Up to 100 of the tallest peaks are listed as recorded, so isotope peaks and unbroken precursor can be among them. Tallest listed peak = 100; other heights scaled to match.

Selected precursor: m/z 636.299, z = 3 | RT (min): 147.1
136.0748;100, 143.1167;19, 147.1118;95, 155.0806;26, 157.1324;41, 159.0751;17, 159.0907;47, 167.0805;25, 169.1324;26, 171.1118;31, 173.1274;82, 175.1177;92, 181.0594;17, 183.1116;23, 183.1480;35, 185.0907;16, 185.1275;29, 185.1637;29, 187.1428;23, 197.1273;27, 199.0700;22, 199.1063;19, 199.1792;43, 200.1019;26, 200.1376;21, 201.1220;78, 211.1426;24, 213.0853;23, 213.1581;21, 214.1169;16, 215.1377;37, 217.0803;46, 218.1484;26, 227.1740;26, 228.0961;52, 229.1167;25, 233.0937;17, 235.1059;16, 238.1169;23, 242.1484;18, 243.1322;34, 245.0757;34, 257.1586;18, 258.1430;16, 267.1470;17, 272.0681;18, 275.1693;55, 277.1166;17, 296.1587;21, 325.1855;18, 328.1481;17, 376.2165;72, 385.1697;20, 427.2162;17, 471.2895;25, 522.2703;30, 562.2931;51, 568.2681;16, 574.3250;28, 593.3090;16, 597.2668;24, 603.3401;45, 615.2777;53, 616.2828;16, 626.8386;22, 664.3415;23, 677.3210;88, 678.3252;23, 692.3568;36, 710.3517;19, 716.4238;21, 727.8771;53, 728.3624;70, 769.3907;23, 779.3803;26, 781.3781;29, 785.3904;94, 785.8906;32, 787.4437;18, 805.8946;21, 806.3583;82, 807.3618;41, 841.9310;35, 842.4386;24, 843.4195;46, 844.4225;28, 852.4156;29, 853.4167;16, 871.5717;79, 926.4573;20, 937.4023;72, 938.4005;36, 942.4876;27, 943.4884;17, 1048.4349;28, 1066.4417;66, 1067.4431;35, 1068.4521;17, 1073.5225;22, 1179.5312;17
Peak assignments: {"147.11": "y1 +K", "218.15": "y2 +A", "275.17": "y3 +G", "376.22": "y4 +T", "562.29": "y5 +W", "677.32": "y6 +D", "806.36": "y7 +E", "937.40": "y8 +M", "1066.44": "y9 +E", "1179.53": "y10 +I", "615.28": "b6", "728.36": "b7 +L", "200.14": "y2-H2O", "201.12": "y2-NH3", "257.16": "y3-H2O", "258.14": "y3-NH3", "1048.43": "y9-H2O", "597.27": "b6-H2O", "710.35": "b7-H2O", "328.15": "internal PTE", "385.17": "internal GPTE", "427.22": "internal PTEV", "159.09": "immonium W", "616.28": "b6 M+1", "678.33": "y6 M+1", "807.36": "y7 M+1", "938.40": "y8 M+1", "1067.44": "y9 M+1", "1068.45": "y9 M+2"}
Candidates:
1) MGPTEVLIEMEDWTGAK 0.90
Chemical formula: C83H131N19O28S2 | Theoretical neutral mass: 1905.8852 Da | Backbone bonds with an ion: 11 of 16 | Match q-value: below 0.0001 | Source protein: Fibrinogen beta chain (fgb, A0A671UJ46) | Location: 336-352 | Order not fixed by the main ion series: M1-V6

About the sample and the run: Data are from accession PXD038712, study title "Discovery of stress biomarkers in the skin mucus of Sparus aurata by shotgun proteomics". Source species: Sparus aurata. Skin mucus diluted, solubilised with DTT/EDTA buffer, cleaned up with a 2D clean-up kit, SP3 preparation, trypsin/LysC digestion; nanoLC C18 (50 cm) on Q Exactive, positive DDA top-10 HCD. Sample conditions: material: skin mucus; treatment: hypoxia. Enzyme: trypsin. For these measurements the instrument was Q Exactive.